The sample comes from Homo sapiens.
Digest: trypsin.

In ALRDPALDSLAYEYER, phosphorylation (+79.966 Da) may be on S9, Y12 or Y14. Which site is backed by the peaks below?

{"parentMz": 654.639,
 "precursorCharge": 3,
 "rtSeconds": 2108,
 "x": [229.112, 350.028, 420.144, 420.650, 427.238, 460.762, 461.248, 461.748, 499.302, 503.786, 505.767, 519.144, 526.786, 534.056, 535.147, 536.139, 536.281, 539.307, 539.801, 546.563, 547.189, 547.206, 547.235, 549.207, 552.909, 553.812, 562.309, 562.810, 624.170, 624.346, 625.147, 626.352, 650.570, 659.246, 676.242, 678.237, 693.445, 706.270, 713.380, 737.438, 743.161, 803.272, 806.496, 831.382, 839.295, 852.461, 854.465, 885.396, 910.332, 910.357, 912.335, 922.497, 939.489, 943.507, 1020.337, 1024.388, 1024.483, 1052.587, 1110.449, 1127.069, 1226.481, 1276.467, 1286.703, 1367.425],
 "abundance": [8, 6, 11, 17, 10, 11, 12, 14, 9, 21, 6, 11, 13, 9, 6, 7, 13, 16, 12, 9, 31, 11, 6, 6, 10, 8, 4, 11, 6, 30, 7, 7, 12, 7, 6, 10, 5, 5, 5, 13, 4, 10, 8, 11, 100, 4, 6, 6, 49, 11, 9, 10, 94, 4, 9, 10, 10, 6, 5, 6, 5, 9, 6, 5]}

Answer: Y14 (ALRDPALDSLAYEY[+79.9663]ER). Localization to Y14 is in line with y(3) at 547.189 and y(4) at 676.242; localization to Y12 is not. The modification must be on Y14, not on S9, to fit y(5) at 839.295, y(6) at 910.332 and b(9) at 939.489.

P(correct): 98%
Labelled peaks: 461.248 b(9)-H2O^2+, 461.748 b(9)-H2O^2+ isotope, 526.786 b(10)^2+, 536.139 int YEY[+79.9663], 536.281 b(5)-NH3, 547.189 y(3), 562.309 b(11)^2+, 624.346 b(6), 676.242 y(4), 737.438 b(7), 839.295 y(5), 852.461 b(8), 885.396 b(15)-H2O^2+, 910.332 y(6), 939.489 b(9), 1052.587 b(10), 1110.449 y(8)